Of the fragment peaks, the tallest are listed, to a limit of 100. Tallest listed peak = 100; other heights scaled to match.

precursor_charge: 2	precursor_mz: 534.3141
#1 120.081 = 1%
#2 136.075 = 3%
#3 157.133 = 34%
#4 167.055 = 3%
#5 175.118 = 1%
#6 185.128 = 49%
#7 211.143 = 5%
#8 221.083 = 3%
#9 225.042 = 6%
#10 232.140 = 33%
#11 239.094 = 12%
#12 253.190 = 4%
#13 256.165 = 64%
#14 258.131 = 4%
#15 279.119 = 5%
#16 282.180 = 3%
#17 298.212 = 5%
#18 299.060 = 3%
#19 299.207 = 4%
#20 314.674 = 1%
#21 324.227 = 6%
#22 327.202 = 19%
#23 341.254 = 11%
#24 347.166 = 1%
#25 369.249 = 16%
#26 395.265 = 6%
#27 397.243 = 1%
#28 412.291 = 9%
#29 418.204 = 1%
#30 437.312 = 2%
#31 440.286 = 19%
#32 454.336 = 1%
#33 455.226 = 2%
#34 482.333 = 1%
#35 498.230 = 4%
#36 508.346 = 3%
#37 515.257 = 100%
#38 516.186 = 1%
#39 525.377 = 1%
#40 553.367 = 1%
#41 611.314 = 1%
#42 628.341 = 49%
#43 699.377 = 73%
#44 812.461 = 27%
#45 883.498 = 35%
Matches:
* ALALALPADGR: 99%
PTMs: none
Molecular formula: C47H82N14O14
Theoretical neutral mass: 1066.6135 Da
Share of listed intensity explained: 87%
Bonds covered: 9 of 10
From protein: Catechol O-methyltransferase domain-containing protein 1 (COMTD1, Q86VU5)
Organism: Homo sapiens
Stretches of unproven order: A1-L2
Annotated peaks: 515.257 = y5, 699.377 = y7, 256.165 = b3, 185.128 = b2, 628.341 = y6, 883.498 = y9, 157.133 = a2, 232.140 = y2, 812.461 = y8, 440.286 = b5, 369.249 = b4, 341.254 = a4, 412.291 = a5, 395.265 = LALP internal, 211.143 = LP internal, 298.212 = LAL internal, 258.131 = y5++, 498.230 = y5-NH3, 282.180 = ALP internal, 175.118 = y1, 314.674 = y6++, 553.367 = b6, 347.166 = y3, 418.204 = y4, 525.377 = a6, 611.314 = y6-NH3

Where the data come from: Taxon: Homo sapiens. The fragments were produced by HCD.